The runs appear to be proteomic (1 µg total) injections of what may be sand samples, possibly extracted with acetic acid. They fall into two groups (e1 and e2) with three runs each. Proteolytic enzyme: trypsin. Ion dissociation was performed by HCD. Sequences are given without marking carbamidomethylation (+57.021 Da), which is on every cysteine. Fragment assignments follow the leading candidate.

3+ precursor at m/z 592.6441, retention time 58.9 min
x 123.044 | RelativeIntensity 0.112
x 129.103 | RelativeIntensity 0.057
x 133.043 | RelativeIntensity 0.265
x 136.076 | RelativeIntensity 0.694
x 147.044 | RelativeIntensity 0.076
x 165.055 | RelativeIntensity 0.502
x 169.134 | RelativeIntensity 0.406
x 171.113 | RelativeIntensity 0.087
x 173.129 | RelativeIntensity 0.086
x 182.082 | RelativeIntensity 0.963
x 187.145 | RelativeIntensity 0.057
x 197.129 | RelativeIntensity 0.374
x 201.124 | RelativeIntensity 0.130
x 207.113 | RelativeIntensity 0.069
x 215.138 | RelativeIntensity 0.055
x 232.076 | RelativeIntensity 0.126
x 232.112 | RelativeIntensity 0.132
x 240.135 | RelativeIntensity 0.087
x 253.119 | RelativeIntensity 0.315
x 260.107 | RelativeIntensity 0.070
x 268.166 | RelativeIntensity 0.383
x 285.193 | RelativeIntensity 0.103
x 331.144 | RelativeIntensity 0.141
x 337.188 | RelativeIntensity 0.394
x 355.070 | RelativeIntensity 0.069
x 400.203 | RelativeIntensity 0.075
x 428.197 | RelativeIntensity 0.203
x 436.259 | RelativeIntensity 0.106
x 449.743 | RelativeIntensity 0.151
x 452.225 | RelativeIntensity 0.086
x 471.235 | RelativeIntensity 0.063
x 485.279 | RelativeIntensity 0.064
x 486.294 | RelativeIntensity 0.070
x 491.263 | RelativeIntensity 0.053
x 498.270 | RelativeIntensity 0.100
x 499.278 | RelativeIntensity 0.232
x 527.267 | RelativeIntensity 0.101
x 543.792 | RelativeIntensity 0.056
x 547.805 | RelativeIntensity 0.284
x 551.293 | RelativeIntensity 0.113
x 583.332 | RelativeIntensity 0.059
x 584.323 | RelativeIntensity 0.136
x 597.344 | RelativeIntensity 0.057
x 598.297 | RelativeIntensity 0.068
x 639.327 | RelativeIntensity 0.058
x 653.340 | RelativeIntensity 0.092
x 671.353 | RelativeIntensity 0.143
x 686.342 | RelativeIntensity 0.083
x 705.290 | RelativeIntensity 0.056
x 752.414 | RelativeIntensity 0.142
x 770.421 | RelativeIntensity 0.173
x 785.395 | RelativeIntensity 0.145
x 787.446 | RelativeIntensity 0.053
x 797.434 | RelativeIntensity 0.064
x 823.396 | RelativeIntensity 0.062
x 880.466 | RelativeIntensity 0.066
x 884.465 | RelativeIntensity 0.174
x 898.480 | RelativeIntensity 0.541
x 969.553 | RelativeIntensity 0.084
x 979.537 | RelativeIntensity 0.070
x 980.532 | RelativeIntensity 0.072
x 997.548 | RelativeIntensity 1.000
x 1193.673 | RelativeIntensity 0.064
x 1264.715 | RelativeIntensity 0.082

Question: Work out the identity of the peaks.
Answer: 182.082 = y1 +Y, 253.119 = y2 +A, 201.124 = b2 +IS, 584.323 = b5 +FVH, 671.353 = b6 +S, 770.421 = b7 +V, 898.480 = b8 +Q, 449.743 = b8^2, 997.548 = b9 +V, 499.278 = b9^2, 547.805 = b10^2 +P, 1193.673 = b11 +V, 597.344 = b11^2, 1264.715 = b12 +A, 653.340 = b6-18, 752.414 = b7-18, 880.466 = b8-18, 979.537 = b9-18, 173.129 = a2, 969.553 = a9, 169.134 = int VP-28, 171.113 = int VA, 197.129 = int VP, 232.076 = int AC, 232.112 = int CV-28, 260.107 = int CV, 268.166 = int PVA, 331.144 = int VAC, 428.197 = int PVAC, 452.225 = int HSVQ, 471.235 = int SFVH, 527.267 = int PVACV, 133.043 = immonium C(cam), 136.076 = immonium Y, 980.532 = b9-18+i

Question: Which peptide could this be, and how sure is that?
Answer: ISFVHSVQVPVACVAY, 99%

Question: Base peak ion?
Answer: The ion at m/z 997.548 is b9, corresponding to the first 9 residues (ISFVHSVQV), charge 1+.

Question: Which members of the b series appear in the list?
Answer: b2, b5, b6, b7, b8, b9, b10, b11 and b12.

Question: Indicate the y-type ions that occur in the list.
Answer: y1 and y2.